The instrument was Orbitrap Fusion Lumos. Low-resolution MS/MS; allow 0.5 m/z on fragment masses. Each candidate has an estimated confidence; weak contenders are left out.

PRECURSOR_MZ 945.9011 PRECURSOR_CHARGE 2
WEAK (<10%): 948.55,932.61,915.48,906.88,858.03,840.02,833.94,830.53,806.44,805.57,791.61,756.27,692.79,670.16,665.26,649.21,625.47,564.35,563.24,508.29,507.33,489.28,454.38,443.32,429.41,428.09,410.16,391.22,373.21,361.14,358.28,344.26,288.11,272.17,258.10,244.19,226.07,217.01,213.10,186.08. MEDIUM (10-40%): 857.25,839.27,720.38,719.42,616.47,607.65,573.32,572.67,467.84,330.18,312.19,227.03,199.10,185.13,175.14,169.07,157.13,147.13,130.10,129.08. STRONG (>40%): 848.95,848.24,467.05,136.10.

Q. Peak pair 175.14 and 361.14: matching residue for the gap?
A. Observed 186.00, residue mass 186.08, matched to tryptophan (W).

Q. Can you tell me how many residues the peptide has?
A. Residues: 16.

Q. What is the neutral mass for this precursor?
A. 1889.788 Da, from (m/z − 1.00728) × 2.

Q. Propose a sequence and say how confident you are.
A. LALS[Phospho]DS[Phospho]PDGRPGGFWR (0.99)

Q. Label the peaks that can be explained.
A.
- 175.14: y1
- 361.14: y2
- 508.29: y3
- 719.42: y6
- 932.61: y8
- 467.05: y8²⁺
- 572.67: y10²⁺
- 185.13: b2
- 344.26: y2-NH3
- 915.48: y8-NH3
- 563.24: b5-NH3
- 649.21: b6-H3PO4
- 157.13: a2 or y1-H2O
- 720.38: y6 iso1

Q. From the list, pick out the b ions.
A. b2.

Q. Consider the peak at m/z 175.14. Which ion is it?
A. m/z 175.14 corresponds to y1, i.e. the last residue (R), charge 1+.